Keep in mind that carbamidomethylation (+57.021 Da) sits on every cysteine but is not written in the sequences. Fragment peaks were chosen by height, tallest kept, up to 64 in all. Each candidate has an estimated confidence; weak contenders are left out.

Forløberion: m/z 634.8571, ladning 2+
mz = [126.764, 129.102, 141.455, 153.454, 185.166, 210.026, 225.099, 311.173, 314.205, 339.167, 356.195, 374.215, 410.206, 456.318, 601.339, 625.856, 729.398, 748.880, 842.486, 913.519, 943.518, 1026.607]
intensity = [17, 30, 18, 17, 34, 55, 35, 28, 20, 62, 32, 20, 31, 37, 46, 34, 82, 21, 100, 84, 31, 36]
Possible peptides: {"QNLALQNIQAR": "99%"}
Modified residues: none; Elemental formula: C53H93N19O17; Calculated monoisotopic mass: 1267.6997 Da; Bond coverage: 6 of 10; Order taken from the database: Q1-N2, N7-I8, Q9-R11
Peak assignments: b2-H2O 225.099, b3-NH3 339.167, b3 356.195, y3 374.215, b4-NH3 410.206, y5 601.339, parent-H2O^2+ 625.856, y6 729.398, y7 842.486, y8 913.519, y9 1026.607

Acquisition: Proteolysis was carried out with trypsin. MS2 spectra: HCD, acquired on Q Exactive.